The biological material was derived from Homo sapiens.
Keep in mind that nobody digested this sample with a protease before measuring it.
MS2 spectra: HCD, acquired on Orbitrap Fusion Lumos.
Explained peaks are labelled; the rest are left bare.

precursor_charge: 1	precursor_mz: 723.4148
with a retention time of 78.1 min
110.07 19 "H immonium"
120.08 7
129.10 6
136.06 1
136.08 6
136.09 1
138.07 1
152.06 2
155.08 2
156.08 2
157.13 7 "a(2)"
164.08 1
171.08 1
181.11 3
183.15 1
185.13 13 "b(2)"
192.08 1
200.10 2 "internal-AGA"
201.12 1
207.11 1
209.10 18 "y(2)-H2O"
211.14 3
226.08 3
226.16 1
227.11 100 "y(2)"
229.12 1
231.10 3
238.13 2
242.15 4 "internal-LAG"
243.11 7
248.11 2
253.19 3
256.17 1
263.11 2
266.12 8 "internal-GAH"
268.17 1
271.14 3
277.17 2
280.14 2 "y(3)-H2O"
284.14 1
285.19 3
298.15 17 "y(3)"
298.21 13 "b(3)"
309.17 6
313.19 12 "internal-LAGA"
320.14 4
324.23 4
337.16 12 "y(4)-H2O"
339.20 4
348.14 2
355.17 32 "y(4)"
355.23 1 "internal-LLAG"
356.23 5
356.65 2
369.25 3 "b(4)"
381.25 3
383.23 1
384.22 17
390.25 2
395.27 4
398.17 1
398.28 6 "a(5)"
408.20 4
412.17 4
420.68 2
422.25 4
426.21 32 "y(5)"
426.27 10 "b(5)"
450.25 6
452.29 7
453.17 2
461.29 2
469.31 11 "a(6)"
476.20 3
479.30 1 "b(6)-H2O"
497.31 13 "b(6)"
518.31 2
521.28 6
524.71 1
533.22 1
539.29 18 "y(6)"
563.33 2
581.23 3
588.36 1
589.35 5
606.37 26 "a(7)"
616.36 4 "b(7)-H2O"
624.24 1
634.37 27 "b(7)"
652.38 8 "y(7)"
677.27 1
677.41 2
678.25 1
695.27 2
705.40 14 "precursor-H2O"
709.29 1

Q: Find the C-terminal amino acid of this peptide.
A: That is alanine (A).

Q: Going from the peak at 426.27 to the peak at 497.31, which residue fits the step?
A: A residue mass of 71.04, that of alanine (A), matches the observed gap of 71.04.

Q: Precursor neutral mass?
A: 722.408 Da [(m/z − 1.00728) × 1].

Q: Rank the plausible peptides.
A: ALLAGAHA (0.95)

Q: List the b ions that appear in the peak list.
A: b2, b3, b4, b5, b6 and b7.

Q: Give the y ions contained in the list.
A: y2, y3, y4, y5, y6 and y7.

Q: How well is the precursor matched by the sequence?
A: The m/z calculates to 723.4148, so the error is 0.0 ppm.

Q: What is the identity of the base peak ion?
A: m/z 227.11 is assigned as y(2), that is, the last 2 residues (HA), charge 1+.